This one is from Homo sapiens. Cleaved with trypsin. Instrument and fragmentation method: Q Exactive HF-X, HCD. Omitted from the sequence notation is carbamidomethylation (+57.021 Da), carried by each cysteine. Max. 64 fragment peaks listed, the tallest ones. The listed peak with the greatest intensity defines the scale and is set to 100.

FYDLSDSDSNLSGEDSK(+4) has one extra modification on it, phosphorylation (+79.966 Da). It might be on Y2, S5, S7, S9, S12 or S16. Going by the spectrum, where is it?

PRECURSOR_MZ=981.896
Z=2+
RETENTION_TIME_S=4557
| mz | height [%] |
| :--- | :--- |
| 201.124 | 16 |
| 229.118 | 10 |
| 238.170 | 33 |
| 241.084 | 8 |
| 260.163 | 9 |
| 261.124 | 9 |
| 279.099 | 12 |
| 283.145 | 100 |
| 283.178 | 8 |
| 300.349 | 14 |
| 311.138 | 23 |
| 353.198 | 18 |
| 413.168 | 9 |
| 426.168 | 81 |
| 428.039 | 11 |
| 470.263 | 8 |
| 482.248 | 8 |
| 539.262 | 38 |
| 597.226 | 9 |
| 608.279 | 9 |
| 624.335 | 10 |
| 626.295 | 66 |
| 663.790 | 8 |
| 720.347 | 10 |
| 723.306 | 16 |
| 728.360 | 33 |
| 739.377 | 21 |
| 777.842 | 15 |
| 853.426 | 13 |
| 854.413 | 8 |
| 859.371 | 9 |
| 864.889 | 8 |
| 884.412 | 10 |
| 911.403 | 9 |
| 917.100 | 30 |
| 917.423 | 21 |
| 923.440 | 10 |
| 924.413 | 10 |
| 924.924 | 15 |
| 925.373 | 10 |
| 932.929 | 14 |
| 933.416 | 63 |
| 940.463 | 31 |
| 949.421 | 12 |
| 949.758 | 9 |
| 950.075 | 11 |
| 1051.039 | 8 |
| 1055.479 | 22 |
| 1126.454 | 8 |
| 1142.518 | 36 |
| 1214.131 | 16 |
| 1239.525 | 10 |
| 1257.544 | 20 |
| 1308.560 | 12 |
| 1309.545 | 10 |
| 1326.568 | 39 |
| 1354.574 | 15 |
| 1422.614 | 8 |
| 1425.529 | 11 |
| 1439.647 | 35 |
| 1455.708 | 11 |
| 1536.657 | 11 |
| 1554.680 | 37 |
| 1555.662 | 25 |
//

Evidence: y11 at 1142.518 and y12 at 1257.544. Fits S5. Does not fit S7. The assignment to S5 agrees with b2 at 311.138 and b3 at 426.168, while the assignment to Y2 does not. Putting the modification on S5 matches y9 at 940.463, y10 at 1055.479 and y11 at 1142.518; putting it on S9 does not. The modification is on S5: FYDLS(ph)DSDSNLSGEDSK(+4).

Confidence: 0.99
Fragment ions: y2 (238.170), y3 (353.198), y4 (482.248), y5 (539.262), y6 (626.295), y7 (739.377), y8 (853.426), y9 (940.463), y10 (1055.479), y11 (1142.518), y12 (1257.544), b2 (311.138), b3 (426.168), y9-NH3 (923.440), y13-H3PO4++ (663.790), y14-H3PO4 (1439.647), y15-H3PO4 (1554.680), y15-H3PO4++ (777.842), y16-H3PO4++ (859.371), b5-H3PO4 (608.279), b6-H3PO4 (723.306), b8-H3PO4 (925.373), b10-H3PO4 (1126.454), b11-H3PO4 (1239.525), b12-H3PO4 (1326.568), a2 (283.145), int. LS (201.124), int. DL (229.118), int. YD (279.099)